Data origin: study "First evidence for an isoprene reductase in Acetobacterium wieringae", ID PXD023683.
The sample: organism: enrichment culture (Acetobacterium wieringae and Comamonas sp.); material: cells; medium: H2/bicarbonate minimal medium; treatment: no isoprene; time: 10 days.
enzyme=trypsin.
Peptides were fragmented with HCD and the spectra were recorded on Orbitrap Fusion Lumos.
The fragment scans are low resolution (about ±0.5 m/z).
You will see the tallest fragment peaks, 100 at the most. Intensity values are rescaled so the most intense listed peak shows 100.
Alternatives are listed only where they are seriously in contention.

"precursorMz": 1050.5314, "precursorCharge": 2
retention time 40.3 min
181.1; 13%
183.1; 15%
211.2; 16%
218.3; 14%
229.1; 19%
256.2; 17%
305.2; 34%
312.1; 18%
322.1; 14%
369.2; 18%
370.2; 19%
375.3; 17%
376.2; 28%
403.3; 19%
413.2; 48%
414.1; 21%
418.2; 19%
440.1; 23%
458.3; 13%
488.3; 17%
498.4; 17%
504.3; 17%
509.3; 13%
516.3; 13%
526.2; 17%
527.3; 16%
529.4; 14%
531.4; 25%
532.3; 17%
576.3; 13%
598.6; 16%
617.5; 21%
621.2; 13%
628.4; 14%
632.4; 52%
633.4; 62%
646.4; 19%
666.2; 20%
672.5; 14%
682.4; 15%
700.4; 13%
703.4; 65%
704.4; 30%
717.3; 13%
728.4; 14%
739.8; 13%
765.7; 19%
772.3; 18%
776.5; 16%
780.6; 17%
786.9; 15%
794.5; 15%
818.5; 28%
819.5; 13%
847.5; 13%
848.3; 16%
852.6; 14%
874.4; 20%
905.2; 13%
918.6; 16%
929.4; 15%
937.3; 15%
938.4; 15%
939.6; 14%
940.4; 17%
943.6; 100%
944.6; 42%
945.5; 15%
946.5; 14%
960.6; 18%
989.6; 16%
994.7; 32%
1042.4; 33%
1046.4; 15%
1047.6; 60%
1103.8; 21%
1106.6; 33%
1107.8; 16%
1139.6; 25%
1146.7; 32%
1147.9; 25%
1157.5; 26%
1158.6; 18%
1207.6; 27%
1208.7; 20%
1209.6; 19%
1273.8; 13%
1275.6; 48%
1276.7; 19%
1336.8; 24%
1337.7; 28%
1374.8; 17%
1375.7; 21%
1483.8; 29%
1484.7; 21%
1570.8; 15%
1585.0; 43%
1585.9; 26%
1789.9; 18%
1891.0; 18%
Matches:
- LPTGFTFETYPEADILSAK [very strong, 99%]
Formula: C98H146N20O31 | Calculated mass: 2099.0463 Da | Mass error: +0.9 ppm | Matched intensity: 35% | Cleavages seen: 15 of 18 | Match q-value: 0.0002
Peak identities: y9 (943.6) | y14 (1585.0) | y9 iso1 (944.6) | y3 (305.2) | precursor-NH3^2 (1042.4) | y10 (1106.6) | y13 (1483.8) | y11 (1207.6) | y14 iso1 (1585.9) | b10 (1157.5) | b10-H2O (1139.6) | y5 (531.4) | y12 (1336.8) | y13 iso1 (1484.7) | b6 (617.5) | y11 iso1 (1208.7) | y4 (418.2) | y6 (646.4) | b10 iso1 (1158.6) | b3 (312.1) | b4 (369.2) | b5-H2O (498.4) | a5 (488.3) | b2 (211.2) | y10 iso1 (1107.8) | a2 (183.1) | y2 (218.3) | y6-H2O (628.4) | y7 (717.3) | b5 (516.3) | y7-NH3 (700.4)